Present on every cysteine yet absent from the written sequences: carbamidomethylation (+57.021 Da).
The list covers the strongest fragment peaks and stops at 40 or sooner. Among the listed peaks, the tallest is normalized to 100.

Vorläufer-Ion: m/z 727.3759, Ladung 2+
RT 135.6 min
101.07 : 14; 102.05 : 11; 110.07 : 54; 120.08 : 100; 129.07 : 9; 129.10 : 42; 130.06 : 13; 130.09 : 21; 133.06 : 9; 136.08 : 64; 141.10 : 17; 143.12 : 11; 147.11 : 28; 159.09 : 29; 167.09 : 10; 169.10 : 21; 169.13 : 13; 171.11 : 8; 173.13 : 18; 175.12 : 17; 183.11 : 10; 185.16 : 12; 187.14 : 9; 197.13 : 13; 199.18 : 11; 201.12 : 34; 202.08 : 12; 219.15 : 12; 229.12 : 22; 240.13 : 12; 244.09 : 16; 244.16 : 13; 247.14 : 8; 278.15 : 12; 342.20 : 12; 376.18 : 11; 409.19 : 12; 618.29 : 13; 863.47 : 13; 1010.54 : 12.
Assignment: LSDQFIDLLMMK
Probability: 0.99
Alternatives: none
Mods: none | Calculated monoisotopic mass: 1452.7357 Da | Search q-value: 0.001 | Protein match: Bm5096 (Bm5096, A0A0K0JHI4) | Residues: 106-117 | Observed mass: 1452.737 Da
Ions assigned:
101.07: Q immonium
120.08: F immonium
129.10: y1-H2O
130.09: y1-NH3
147.11: y1
173.13: a2
183.11: b2-H2O
201.12: b2
278.15: y2
342.20: int(IDL)
376.18: int(FID)
409.19: y3
863.47: y7
1010.54: y8

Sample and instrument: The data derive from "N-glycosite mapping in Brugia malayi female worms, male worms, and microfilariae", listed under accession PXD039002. The biological material was derived from Brugia malayi. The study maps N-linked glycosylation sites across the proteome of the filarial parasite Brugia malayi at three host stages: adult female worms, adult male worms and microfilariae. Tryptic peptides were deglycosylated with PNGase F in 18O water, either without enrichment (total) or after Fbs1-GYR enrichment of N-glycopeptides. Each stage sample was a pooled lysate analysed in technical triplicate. Recorded for this sample: material: microfilariae; time: microfilariae; treatment: PNGase F deglycosylation in 18O water; extract: total tryptic peptides (no enrichment). enzyme=trypsin. Mass spectrometer: Q Exactive. Fragmentation method: HCD.